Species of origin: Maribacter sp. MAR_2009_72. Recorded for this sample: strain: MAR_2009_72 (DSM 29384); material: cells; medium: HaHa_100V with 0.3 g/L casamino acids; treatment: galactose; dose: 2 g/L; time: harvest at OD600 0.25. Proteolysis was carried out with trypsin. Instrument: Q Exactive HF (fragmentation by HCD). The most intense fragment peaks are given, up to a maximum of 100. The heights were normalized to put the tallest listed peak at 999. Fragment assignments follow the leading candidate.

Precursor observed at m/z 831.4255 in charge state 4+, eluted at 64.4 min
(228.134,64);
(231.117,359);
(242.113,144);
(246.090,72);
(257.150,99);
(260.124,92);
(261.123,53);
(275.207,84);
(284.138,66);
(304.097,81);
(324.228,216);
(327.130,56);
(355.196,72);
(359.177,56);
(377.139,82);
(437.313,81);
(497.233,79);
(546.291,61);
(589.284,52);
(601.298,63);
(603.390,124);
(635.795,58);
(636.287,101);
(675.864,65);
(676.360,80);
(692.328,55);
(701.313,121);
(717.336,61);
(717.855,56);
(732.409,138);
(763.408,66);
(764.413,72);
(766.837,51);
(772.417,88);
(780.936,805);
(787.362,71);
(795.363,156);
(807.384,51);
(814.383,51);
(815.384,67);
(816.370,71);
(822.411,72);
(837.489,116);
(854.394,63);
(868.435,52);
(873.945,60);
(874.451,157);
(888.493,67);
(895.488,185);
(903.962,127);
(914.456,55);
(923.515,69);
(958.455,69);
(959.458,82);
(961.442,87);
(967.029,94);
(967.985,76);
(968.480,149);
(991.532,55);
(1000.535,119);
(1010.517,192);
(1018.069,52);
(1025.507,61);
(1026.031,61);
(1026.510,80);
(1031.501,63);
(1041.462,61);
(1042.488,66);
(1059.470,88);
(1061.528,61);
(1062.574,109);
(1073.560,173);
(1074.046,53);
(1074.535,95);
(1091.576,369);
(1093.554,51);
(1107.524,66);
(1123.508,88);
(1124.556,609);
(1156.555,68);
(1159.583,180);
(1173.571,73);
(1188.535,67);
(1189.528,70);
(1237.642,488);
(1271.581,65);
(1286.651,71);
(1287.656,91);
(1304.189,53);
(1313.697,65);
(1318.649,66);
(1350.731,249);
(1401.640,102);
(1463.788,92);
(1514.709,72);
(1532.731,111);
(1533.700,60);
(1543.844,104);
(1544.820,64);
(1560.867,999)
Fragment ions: 275.207 (y2 +KK), 603.390 (y5 +SQI), 895.488 (y7 +YE), 1010.517 (y8 +D), 1124.556 (y9 +N), 1237.642 (y10 +L), 1350.731 (y11 +L), 675.864 (y11++), 1463.788 (y12 +L), 732.409 (y12++), 1560.867 (y13 +P), 780.936 (y13++), 837.489 (y14++ +L), 923.515 (y16++ +AT), 967.029 (y17++ +S), 231.117 (b2 +VM), 589.284 (b5 +MNI), 717.336 (b6 +Q), 854.394 (b7 +H), 1188.535 (b10 +YGN), 1107.524 (y9-NH3), 1543.844 (y13-NH3), 772.417 (y13-NH3++), 1271.581 (b11-H2O), 636.287 (b11-H2O++), 816.370 (b15-H2O++), 1091.576 (b20-NH3++), 228.134 (internal-NI), 242.113 (internal-TSA-H2O), 246.090 (internal-MN), 260.124 (internal-TSA), 324.228 (internal-LPL), 359.177 (internal-MNI), 437.313 (internal-LPLL), 676.360 (y11++ 13C), 1189.528 (b10 13C)
Assignment: VMMNIQHYGNTTSATLPLLLNDYESQIKK
P(correct): 99%
Mods: none
Molecular formula: C146H236N38O46S2
Calculated mass: 3321.6737 Da
Mass error: -0.3 ppm
Matched intensity: 57%
Residues the ladder does not order: V1-M2, M3-I5, Y8-N10, A14-T15, Y23-E24, S25-I27